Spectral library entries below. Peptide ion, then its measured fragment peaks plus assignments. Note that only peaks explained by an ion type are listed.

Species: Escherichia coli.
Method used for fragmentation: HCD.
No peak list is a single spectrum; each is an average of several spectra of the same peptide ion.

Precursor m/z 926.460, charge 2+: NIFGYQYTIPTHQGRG
-----
136.076=18 = imm. Y
200.140=61 = a2
228.135=33 = b2
349.152=5 = int(GYQ)
368.161=5 = int(FGY)
375.205=10 = b3
432.227=8 = b4
496.220=6 = int(FGYQ)
554.281=7 = y5
595.286=6 = b5
735.357=10 = y7-17
752.383=100 = y7
865.467=16 = y8
966.515=27 = y9
1129.580=28 = y10
1240.606=6 = y11-17
1257.637=17 = y11
1420.696=7 = y12
1477.724=17 = y13
1624.784=9 = y14
-----
Chance of being right: 99%

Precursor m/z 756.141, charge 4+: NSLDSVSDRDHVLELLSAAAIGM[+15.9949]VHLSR
-----
110.071=64 = imm. H
159.077=20 = int(SA)
171.113=20 = int(IG)
174.087=50 = a2
175.119=58 = y1
202.082=63 = b2
230.114=26 = int(SAA)
262.151=23 = y2
301.152=20 = int(SAAA)
315.167=21 = b3
375.236=28 = y3
512.295=48 = y4
611.363=27 = y5
613.774=54 = b11^2
663.308=30 = b12^2
719.851=26 = b13^2
751.422=100 = y7-64
784.371=70 = b14^2
815.419=67 = y7
840.917=38 = b15^2
864.508=40 = y8-64
928.507=26 = y8
931.969=24 = b17-18^2
935.546=37 = y9-64
999.545=24 = y9
1006.584=27 = y10-64
1164.651=37 = y12-64
-----
Chance of being right: 99%

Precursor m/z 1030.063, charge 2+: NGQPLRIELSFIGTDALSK
-----
147.114=26 = y1
234.147=66 = y2
300.132=20 = b3
347.232=28 = y3
418.269=48 = y4
619.343=20 = b11-18^2
691.367=44 = y7
880.506=20 = y16^2
908.502=21 = b8
1021.060=47 = parent-18^2
1021.562=100 = parent-18^2+i
1108.620=21 = b10
1255.688=40 = b11
1368.775=58 = b12
1641.874=50 = b15
1712.900=26 = b16
1825.997=36 = b17
-----
Chance of being right: 99%